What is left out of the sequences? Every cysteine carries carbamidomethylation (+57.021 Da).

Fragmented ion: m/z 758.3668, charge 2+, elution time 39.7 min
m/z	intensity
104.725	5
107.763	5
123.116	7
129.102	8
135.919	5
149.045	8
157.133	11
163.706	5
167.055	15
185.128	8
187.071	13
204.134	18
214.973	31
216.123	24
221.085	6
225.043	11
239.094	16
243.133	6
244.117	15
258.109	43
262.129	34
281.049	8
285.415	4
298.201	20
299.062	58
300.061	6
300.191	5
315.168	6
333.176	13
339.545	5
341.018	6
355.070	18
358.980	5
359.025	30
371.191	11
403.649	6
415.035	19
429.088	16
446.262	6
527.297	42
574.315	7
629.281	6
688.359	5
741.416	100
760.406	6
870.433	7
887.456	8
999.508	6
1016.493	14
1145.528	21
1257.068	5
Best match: ADALEEQGQQLEGK - high, 99%
Chemical formula: C62H102N18O26 | Calculated mass: 1514.7213 Da | Error: -1.5 ppm | Explained intensity: 24% | Protein match: Protein ECM11 (ECM11, Q04110) | Position in protein: 274-287 | Taxon: Saccharomyces cerevisiae | Precursor neutral mass: 1514.719 Da
Annotation: 204.134: y_2+ +GK, 333.176: y_3+ +E, 446.262: y_4+ +L, 574.315: y_5+ +Q, 887.456: y_8+ +QGQ, 1016.493: y_9+ +E, 1145.528: y_10+ +E, 187.071: b_2+ +AD, 258.109: b_3+ +A, 371.191: b_4+ +L, 629.281: b_6+ +EE, 129.102: y_1-H2O+, 315.168: y_3-H2O+, 870.433: y_8-NH3+

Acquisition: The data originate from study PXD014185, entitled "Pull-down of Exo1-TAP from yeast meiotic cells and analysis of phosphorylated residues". Organism: Saccharomyces cerevisiae. Conditions of this sample: strain: VBD2070; material: meiotic cells; genotype: ndt80 deletion, Exo1-TAP, inducible CDC5; treatment: CDC5 induction; time: 8 h 15 min in meiosis (1 h 15 min after CDC5 induction); medium: sporulation medium; extract: Exo1-TAP pull-down, excised gel band. Protease: trypsin. MS2 spectra: HCD, acquired on Q Exactive HF-X.